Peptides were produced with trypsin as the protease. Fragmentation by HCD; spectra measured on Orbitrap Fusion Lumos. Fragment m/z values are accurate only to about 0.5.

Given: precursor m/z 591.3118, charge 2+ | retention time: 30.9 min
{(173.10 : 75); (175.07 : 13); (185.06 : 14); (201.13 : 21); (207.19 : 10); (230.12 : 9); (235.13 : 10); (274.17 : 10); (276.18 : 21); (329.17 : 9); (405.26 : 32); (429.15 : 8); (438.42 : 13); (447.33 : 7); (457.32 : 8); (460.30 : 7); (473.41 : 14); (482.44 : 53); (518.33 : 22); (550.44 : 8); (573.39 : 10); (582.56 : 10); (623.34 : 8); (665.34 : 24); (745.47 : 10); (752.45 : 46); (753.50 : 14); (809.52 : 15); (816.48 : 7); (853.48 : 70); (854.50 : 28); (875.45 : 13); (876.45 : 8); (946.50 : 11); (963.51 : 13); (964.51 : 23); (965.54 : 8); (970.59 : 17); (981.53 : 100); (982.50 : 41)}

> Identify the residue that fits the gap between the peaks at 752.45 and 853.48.
Observed 101.03, residue mass 101.05, matched to threonine (T).

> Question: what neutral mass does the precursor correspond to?
The value is 1180.609 Da, the product of (m/z − 1.00728) and 2.

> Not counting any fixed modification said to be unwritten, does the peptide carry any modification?
The answer is no.

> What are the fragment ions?
175.07	y1 +R
276.18	y2 +T
405.26	y3 +E
518.33	y4 +L
665.34	y5 +F
752.45	y6 +S
853.48	y7 +T
981.53	y8 +Q
201.13	b2 +TV
329.17	b3 +Q
963.51	y8-18
964.51	y8-17
482.44	y8-18^2
173.10	a2
582.56	parent-18^2
753.50	y6 13C
854.50	y7 13C
965.54	y8-17 13C
982.50	y8 13C

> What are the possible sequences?
1. TVQTSFLETR (near certain, 99%)

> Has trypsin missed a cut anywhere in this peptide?
Missed cleavages: none.